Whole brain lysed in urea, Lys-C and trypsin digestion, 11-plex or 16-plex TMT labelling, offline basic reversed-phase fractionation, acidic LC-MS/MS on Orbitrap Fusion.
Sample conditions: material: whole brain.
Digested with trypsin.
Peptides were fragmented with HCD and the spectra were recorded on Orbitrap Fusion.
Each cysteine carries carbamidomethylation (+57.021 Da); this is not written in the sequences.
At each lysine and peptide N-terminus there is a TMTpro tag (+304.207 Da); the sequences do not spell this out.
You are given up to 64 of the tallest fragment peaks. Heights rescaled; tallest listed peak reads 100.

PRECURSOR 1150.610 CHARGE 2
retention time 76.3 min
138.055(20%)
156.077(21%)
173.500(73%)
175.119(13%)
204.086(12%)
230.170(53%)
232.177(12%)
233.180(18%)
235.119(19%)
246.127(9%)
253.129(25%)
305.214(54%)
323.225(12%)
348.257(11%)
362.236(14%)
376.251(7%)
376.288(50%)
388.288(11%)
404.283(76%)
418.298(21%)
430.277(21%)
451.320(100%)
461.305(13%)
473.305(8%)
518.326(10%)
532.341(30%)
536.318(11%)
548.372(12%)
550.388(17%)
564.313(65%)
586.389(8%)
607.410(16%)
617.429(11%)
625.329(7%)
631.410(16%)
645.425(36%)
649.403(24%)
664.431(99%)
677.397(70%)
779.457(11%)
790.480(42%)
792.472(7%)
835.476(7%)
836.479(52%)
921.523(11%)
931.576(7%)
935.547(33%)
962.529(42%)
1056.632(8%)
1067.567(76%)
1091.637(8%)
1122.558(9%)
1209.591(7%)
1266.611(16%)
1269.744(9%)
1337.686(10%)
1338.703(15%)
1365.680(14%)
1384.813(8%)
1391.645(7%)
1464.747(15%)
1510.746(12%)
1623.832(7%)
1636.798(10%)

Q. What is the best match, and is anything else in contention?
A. VCILGDCSGVVGDGGVK
How sure: 99%

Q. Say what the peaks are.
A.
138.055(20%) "none"
156.077(21%) "none"
173.500(73%) "none"
175.119(13%) "none"
204.086(12%) "none"
230.170(53%) "none"
232.177(12%) "none"
233.180(18%) "none"
235.119(19%) "none"
246.127(9%) "none"
253.129(25%) "none"
305.214(54%) "whole tag"
323.225(12%) "none"
348.257(11%) "none"
362.236(14%) "none"
376.251(7%) "none"
376.288(50%) "a1"
388.288(11%) "none"
404.283(76%) "b1"
418.298(21%) "none"
430.277(21%) "none"
451.320(100%) "y1"
461.305(13%) "none"
473.305(8%) "none"
518.326(10%) "none"
532.341(30%) "none"
536.318(11%) "a2"
548.372(12%) "none"
550.388(17%) "y2"
564.313(65%) "b2"
586.389(8%) "none"
607.410(16%) "y3"
617.429(11%) "none"
625.329(7%) "none"
631.410(16%) "none"
645.425(36%) "none"
649.403(24%) "a3"
664.431(99%) "y4"
677.397(70%) "b3"
779.457(11%) "y5"
790.480(42%) "b4"
792.472(7%) "none"
835.476(7%) "none"
836.479(52%) "y6"
921.523(11%) "none"
931.576(7%) "none"
935.547(33%) "y7"
962.529(42%) "b6"
1056.632(8%) "none"
1067.567(76%) "none"
1091.637(8%) "y9"
1122.558(9%) "b7"
1209.591(7%) "b8"
1266.611(16%) "b9"
1269.744(9%) "none"
1337.686(10%) "a10"
1338.703(15%) "y11"
1365.680(14%) "b10"
1384.813(8%) "none"
1391.645(7%) "none"
1464.747(15%) "b11"
1510.746(12%) "y13"
1623.832(7%) "y14"
1636.798(10%) "b13"

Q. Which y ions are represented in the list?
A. y1, y2, y3, y4, y5, y6, y7, y9, y11, y13 and y14.